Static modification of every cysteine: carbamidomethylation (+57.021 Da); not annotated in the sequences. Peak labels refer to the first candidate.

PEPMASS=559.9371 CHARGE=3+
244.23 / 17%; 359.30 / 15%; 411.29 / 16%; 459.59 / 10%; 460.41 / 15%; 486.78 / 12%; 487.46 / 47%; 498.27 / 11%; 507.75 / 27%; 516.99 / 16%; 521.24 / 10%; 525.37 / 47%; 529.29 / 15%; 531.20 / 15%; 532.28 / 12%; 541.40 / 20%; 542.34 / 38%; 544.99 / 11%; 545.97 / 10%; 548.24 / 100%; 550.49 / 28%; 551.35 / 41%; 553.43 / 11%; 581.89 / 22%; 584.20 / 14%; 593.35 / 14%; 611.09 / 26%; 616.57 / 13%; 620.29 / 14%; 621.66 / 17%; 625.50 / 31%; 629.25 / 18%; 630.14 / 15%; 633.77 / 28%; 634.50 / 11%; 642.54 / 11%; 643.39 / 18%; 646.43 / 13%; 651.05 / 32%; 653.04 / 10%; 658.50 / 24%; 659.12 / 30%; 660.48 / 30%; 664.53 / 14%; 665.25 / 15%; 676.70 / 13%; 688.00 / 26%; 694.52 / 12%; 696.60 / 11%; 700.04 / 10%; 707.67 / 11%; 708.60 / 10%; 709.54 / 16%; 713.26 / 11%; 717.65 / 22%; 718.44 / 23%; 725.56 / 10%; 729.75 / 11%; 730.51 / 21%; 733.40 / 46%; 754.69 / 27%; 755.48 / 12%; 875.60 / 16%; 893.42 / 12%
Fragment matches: y9^2 at 525.37 | y11^2 at 625.50 | b12^2 at 660.48 | y10^2 at 581.89 | y6 at 643.39 | b6 at 629.25 | y2 at 244.23 | y3 at 359.30 | y5 at 529.29 | b5-H2O at 498.27
Candidate sequences:
* EIDASIYNENGIDPK (prob. 99%)
Mods: none
Theoretical neutral mass: 1676.7893 Da
Explained intensity: 18%
Neutral mass: 1676.789 Da
Order taken from the database: E1-A4, Y7-E9, G11-I12, P14-K15

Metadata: The sample material stems from Magallana gigas. Sample details: material: gill mitochondria; extract: phosphoprotein-enriched mitochondrial proteins. Peptides were produced with trypsin as the protease. Fragment tolerance: 0.5 m/z.